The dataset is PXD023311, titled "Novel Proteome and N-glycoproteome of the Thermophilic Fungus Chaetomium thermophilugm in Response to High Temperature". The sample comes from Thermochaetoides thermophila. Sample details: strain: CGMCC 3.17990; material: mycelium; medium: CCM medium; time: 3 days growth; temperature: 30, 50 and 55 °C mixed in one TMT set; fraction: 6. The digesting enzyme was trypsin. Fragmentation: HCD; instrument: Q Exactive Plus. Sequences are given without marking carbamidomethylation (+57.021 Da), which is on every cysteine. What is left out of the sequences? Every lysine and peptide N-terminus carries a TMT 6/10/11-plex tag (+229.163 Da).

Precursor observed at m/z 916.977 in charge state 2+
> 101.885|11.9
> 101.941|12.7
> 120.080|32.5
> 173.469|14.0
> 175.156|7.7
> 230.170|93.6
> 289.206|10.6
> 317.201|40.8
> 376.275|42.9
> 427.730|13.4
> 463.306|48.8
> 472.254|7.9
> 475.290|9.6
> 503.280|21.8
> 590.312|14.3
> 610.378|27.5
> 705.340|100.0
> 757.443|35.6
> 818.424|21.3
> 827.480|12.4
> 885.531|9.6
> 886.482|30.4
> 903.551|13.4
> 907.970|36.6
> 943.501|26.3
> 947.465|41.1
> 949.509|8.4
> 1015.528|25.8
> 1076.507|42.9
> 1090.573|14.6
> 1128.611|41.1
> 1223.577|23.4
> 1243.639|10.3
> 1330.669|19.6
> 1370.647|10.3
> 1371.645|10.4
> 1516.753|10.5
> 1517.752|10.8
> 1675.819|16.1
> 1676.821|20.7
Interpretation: SWSDLEEFFSK
Conf.: near certain
Modified residues: only the fixed ones
Elemental formula: C80[13C]8H127N15[15N]2O25
Matched intensity: 81%
Backbone bonds with an ion: 10 of 10
Protein: Uncharacterized protein (CTHT_0015440, G0S1Z9)
Residues: 589-599
Order not fixed by the main ion series: none
Fragment assignments: 120.080 is immonium F, 230.170 is whole tag, 289.206 is a1, 317.201 is b1, 376.275 is y1, 463.306 is y2, 475.290 is a2, 503.280 is b2, 590.312 is b3, 610.378 is y3, 705.340 is b4, 757.443 is y4, 818.424 is b5, 886.482 is y5, 907.970 is prec-H2O 2+, 947.465 is b6, 1015.528 is y6, 1076.507 is b7, 1128.611 is y7, 1223.577 is b8, 1243.639 is y8, 1330.669 is y9, 1370.647 is b9, 1371.645 is b9 M+1, 1516.753 is y10, 1517.752 is y10 M+1